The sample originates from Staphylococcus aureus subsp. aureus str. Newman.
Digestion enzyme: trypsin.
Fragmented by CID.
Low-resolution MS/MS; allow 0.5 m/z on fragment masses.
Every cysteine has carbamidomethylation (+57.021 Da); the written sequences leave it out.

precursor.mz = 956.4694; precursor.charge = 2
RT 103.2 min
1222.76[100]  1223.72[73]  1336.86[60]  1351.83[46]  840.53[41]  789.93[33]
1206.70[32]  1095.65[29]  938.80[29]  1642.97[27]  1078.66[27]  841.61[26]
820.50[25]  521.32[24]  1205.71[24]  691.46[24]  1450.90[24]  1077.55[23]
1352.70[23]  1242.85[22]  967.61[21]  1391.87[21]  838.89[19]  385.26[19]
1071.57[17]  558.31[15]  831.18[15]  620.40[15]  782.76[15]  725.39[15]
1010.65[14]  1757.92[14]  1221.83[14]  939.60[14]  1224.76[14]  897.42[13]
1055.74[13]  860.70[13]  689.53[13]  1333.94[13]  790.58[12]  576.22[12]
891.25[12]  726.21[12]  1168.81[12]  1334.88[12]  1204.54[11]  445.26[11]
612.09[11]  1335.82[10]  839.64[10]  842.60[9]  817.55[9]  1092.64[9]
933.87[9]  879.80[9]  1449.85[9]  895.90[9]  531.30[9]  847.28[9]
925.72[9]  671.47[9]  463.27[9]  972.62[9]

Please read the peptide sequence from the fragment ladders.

The precursor's neutral mass is 1910.924 Da, given m/z 956.4694 and charge 2+.

Reading from the C-terminal end, the y series starts at water plus a proton (19.018):
y(n) 385.26: +366.24 = an unresolved gap
y(n) 521.32: +136.06 = an unresolved gap
y(n) 620.40: +99.08 = V
y(n) 691.46: +71.06 = A
y(n) 820.50: +129.04 = E
y(n) 967.61: +147.11 = F
y(n) 1095.65: +128.04 = K/Q
y(n) 1223.72: +128.07 = K/Q
y(n) 1336.86: +113.14 = L/I
y(n) 1449.85: +112.99 = L/I
Remaining mass between the last y ion and MH+: 462.08 = an unresolved gap

b-ion series, N-terminus onward, starting at 1.007 (a proton):
b(n) 463.27: +462.26 = an unresolved gap
b(n) 576.22: +112.95 = L/I
b(n) 689.53: +113.31 = L/I
b(n) 817.55: +128.02 = K/Q
b(n) 1092.64: +275.09 = a gap that may be C(+57.02) + D, or F + K/Q, or K/Q + M(+15.99) (this step gives no order)
b(n) 1391.87: +299.23 = a gap that may be L/I + W (this step gives no order)
b(n) 1642.97: +251.10 = a gap that may be H + N (this step gives no order)
b(n) 1757.92: +114.95 = D
Delta (MH+ - H2O - last b): 136.00 = an unresolved gap

b 1642.97 plus y 385.26 differs from the neutral mass plus two protons by 115.29 = D

Reading, N- to C-terminus: <gap 462.26>LL(K/Q)(K/Q)FEAV<gap 136.06>DD<gap 136.00> (unresolved stretches are given as masses). Read L as L or I.

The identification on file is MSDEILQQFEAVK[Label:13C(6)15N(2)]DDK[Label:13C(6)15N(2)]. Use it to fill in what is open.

- MSDE: calculated 462.142, observed 462.26
- K[Label:13C(6)15N(2)]: calculated 136.109, observed 136.06
- K[Label:13C(6)15N(2)]: calculated 136.109, observed 136.00
Whole peptide: calculated 1910.927 Da, measured 1910.924.

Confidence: very high
Peak assignments:
385.26,y3
445.26,b4-H2O
463.27,b4
521.32,y4
558.31,b5-H2O
576.22,b5
620.40,y5
671.47,b6-H2O
689.53,b6
691.46,y6
725.39,y12(2+)
789.93,y13(2+)
817.55,b7
820.50,y7
891.25,y15(2+)
967.61,y8
1078.66,y9-NH3
1092.64,b9
1095.65,y9
1204.54,b10-NH3
1205.71,y10-H2O
1206.70,y10-NH3
1223.72,y10
1224.76,y10 13C
1336.86,y11
1391.87,b12
1449.85,y12
1642.97,b14
1757.92,b15